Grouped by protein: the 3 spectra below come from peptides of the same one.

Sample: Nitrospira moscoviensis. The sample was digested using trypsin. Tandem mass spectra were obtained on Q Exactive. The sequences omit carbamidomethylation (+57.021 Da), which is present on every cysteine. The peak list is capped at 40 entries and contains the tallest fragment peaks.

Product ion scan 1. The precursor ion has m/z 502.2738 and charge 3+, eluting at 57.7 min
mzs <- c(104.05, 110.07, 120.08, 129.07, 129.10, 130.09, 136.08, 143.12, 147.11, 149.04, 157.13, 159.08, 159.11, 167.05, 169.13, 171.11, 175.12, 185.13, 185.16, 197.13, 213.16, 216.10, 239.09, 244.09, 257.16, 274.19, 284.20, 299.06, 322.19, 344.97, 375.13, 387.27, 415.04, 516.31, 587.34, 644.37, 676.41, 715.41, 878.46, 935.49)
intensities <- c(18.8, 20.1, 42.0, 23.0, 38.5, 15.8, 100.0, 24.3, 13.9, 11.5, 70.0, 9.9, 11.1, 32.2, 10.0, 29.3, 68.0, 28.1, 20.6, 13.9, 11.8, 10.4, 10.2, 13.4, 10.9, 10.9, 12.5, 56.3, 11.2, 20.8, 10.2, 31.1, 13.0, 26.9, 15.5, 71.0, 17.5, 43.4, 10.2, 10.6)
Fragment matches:
- 136.08: Imm-Y
- 644.37: y6
- 157.13: internal-AI-CO
- 175.12: y1
- 715.41: y7
- 387.27: y3
- 171.11: b2
- 185.13: internal-AI
- 516.31: y4
- 143.12: a2
- 129.07: internal-AG
- 185.16: internal-LV-CO
- 587.34: y5
- 284.20: b3
- 213.16: internal-LV
- 257.16: y2-NH3
- 274.19: y2
- 935.49: y9
- 216.10: internal-GAS
- 878.46: y8
- 159.08: internal-AS
Plausible peptides: {"VAIAGASGYAGAELVR": "99%"}

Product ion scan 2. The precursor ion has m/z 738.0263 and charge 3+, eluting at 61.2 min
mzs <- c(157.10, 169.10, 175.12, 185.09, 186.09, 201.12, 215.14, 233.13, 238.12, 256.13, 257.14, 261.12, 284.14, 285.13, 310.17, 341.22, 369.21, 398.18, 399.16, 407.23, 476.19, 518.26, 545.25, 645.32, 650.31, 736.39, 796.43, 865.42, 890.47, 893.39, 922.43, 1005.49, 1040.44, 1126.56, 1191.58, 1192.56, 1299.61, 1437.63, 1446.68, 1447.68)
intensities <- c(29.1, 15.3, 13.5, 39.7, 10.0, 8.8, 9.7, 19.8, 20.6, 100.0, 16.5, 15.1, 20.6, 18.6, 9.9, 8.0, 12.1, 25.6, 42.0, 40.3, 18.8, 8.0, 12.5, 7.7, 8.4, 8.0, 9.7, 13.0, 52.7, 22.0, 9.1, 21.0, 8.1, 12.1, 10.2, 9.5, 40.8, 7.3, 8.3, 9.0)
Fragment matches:
- 256.13: b3
- 1299.61: y11
- 407.23: y3
- 185.09: b2
- 157.10: a2
- 398.18: internal-PYH
- 1005.49: y17-H2O 2+
- 238.12: b3-H2O
- 233.13: internal-PY-CO
- 285.13: internal-HF
- 257.14: internal-HF-CO
- 169.10: internal-PA
- 261.12: internal-PY
- 865.42: y7
- 545.25: internal-PYHF
- 369.21: b4
- 310.17: y2
- 1192.56: b11-H2O
- 922.43: y15 2+
- 1447.68: y12 M+1
- 201.12: internal-SL
- 650.31: y11 2+
- 1446.68: y12
- 518.26: y4-H2O
- 736.39: y6
Plausible peptides: {"SPALPYHFPEAHESLEPYK": "99%"}

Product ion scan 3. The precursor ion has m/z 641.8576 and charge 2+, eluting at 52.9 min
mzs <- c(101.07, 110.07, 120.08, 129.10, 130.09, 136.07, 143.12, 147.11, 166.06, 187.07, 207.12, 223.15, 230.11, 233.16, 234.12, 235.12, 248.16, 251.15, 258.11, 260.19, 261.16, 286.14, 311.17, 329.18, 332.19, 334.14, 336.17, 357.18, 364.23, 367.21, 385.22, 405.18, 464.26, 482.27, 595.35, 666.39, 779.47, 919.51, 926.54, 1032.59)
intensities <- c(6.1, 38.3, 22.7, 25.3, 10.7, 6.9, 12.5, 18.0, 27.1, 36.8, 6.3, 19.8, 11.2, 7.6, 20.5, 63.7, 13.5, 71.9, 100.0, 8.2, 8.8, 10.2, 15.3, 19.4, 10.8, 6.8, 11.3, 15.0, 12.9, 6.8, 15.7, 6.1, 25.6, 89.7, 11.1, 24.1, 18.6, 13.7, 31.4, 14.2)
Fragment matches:
- 258.11: b3
- 482.27: y4
- 235.12: internal-PH
- 110.07: Imm-H
- 187.07: b2
- 926.54: y8
- 464.26: y4-H2O
- 129.10: y1-H2O
- 666.39: y6
- 120.08: Imm-F
- 329.18: a4
- 779.47: y7
- 147.11: y1
- 385.22: y3
- 357.18: b4
- 248.16: y2
- 336.17: internal-PHT
- 230.11: a3
- 595.35: y5
- 332.19: internal-FLA
- 130.09: y1-NH3
- 286.14: internal-DAV
- 261.16: internal-FL
- 233.16: internal-FL-CO
- 367.21: y3-H2O
- 207.12: internal-PH-CO
Plausible peptides: {"ADAVFLALPHTK": "99%"}

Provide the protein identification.
N-acetyl-gamma-glutamyl-phosphate reductase (argC, A0A0K2GB54).

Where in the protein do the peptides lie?
VAIAGASGYAGAELVR (6-21), ADAVFLALPHTK (71-82), SPALPYHFPEAHESLEPYK (189-207).

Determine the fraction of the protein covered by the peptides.
47 out of 349 residues (13%).